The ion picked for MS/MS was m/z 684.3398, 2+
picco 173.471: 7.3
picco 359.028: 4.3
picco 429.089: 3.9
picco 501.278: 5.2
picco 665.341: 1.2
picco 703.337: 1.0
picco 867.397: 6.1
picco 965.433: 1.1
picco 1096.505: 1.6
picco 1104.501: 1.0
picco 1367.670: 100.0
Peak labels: y5 = 501.278 | y7 = 703.337 | y9 = 965.433 | b5 = 665.341 | b7 = 867.397 | b10 = 1096.505 | y10-NH3 = 1104.501 | precursor = 1367.670
Peptide: FVRFDSDAASPR
Assignment confidence: highly likely, 90%
Mods: none
Chemical formula: C60H90N18O19
Monoisotopic mass: 1366.6630 Da
Cleavages seen: 4 of 11
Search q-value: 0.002
Observed mass: 1366.665 Da

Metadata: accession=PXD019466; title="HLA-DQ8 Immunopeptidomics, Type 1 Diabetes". The biological material was derived from Homo sapiens. Sample details: material: B lymphoblastoid cells (EBV-transformed), HLA-DQ8 immunopurified peptides; extract: anti-HLA-DQ immunoaffinity, acid elution. Note that the peptides were measured with no protease digestion. Measurements were performed with Orbitrap Fusion as the instrument.